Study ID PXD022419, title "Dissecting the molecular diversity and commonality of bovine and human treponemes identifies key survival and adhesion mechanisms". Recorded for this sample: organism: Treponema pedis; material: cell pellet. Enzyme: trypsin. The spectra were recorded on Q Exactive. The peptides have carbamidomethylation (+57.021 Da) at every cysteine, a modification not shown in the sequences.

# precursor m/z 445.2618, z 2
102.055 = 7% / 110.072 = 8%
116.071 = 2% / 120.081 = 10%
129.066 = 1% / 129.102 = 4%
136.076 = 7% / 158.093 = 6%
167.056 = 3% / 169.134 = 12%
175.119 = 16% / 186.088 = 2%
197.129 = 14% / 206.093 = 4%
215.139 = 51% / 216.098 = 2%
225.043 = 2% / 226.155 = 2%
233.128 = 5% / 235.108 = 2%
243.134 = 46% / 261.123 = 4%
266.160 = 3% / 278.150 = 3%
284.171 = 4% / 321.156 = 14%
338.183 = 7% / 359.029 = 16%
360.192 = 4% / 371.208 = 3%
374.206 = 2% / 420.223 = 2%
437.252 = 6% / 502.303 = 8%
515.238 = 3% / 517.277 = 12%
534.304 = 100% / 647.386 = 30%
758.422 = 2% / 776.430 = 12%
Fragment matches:
* 175.119 = y1+
* 338.183 = y2+
* 437.252 = y3+
* 534.304 = y4+
* 647.386 = y5+
* 776.430 = y6+
* 243.134 = b2+
* 158.093 = y1-NH3+
* 321.156 = y2-NH3+
* 420.223 = y3-NH3+
* 517.277 = y4-NH3+
* 758.422 = y6-H2O+
* 215.139 = a2+
* 169.134 = internal-PV-CO
* 197.129 = internal-PV
* 360.192 = internal-PVY
* 102.055 = imm(E)
* 136.076 = imm(Y)
Peptide: LEIPVYR, 99%
PTMs: none | Formula: C42H68N10O11 | Mass error: +2.4 ppm | Explained intensity: 79% | Backbone bonds with an ion: 6 of 6 | Precursor neutral mass: 888.509 Da